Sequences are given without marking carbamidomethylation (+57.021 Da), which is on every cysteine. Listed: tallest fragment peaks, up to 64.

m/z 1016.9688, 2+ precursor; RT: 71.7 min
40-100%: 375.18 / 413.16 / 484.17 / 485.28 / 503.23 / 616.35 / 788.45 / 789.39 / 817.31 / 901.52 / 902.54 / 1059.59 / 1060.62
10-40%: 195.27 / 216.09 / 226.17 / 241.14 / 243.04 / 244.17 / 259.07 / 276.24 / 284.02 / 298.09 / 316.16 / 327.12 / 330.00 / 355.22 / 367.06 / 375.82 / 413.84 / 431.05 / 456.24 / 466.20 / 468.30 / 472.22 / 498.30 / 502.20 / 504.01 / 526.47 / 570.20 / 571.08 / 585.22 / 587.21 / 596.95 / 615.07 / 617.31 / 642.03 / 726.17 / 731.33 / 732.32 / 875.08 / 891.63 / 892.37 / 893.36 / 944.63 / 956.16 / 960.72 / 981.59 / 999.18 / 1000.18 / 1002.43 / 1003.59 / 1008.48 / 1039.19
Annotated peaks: 241.14 [b2-H2O], 259.07 [b2], 276.24 [y2], 298.09 [b3-H2O], 316.16 [b3], 375.18 [y3], 413.16 [b4-H2O], 431.05 [b4], 484.17 [b5-H2O], 502.20 [b5], 503.23 [y4], 587.21 [a6], 616.35 [y5], 617.31 [y5 isotope], 731.33 [y6], 788.45 [y7], 901.52 [y8], 1002.43 [y9], 1003.59 [y9 isotope], 1059.59 [y10]
ID: EEGDALEDDGTLGDIQVTR
Match probability: 99%
Formula: C82H133N23O37 | Mass error: -0.1 ppm | Explained intensity: 46% | Backbone bonds with an ion: 13 of 18 | Protein: tRNA (guanine(27)-N(2))-dimethyltransferase (Trmt1l, A2RSY6) | Position in protein: 332-350 | Taxon: Mus musculus

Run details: Sample source (organism): Mus musculus. Conditions of this sample: material: oncogene-expressing (E1A, HRas G12V) mouse embryonic fibroblasts; genotype: Rnf144b knockdown (shRNA); medium: DMEM with 10% FBS. The peptides result from digestion with trypsin. Precursors were fragmented using HCD; instrument: Orbitrap Eclipse. Low-resolution MS/MS; allow 0.5 m/z on fragment masses.